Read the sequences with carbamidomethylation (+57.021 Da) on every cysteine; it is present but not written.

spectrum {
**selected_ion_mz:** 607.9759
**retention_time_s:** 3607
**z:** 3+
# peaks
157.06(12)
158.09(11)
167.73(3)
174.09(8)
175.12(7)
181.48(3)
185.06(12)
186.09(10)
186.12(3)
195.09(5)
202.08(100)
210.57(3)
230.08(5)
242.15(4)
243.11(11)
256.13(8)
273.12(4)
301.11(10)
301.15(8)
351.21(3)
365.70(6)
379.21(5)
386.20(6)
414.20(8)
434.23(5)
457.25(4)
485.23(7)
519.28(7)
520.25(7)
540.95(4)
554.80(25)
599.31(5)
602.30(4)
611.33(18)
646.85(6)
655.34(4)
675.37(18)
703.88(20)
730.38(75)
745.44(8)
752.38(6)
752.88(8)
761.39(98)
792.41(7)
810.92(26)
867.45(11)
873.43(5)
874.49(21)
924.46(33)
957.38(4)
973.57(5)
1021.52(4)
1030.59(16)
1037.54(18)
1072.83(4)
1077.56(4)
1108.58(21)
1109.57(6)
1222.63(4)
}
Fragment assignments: 158.09 -> y1-NH3, 174.09 -> a2, 175.12 -> y1, 185.06 -> b2-NH3, 186.09 -> internal-GGA, 195.09 -> internal-GH, 202.08 -> b2, 230.08 -> internal-N(deam)GG, 242.15 -> internal-GAI, 301.11 -> internal-N(deam)GGA, 301.15 -> b3, 365.70 -> y8++, 379.21 -> internal-ALGH, 434.23 -> y9++, 519.28 -> y11++, 520.25 -> y6, 540.95 -> y18+++, 554.80 -> y12++, 602.30 -> precursor-NH3+++, 611.33 -> y13++, 646.85 -> y14++, 675.37 -> y15++, 703.88 -> y16++, 730.38 -> y8, 752.38 -> b17++, 752.88 -> y17-NH3++, 761.39 -> y17++, 810.92 -> y18++, 867.45 -> y9, 924.46 -> y10, 1037.54 -> y11, 1108.58 -> y12
Candidates, best first:
1) SNVN(deam)GGAIALGHPLGGSGSR (99%)
Modified residues: deamidation on N4; Theoretical neutral mass: 1820.9129 Da; Share of listed intensity explained: 78%; Bonds covered: 14 of 19; Taxon: Cricetulus griseus

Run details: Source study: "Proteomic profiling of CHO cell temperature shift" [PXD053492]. The sample analysed here came from Cricetulus griseus. Recorded for this sample: strain: CHO-K1 (monoclonal antibody producing); material: cells; medium: SFM-II; treatment: temperature shift to 31 °C. Protein cleavage by trypsin. These are HCD spectra acquired on Orbitrap Eclipse.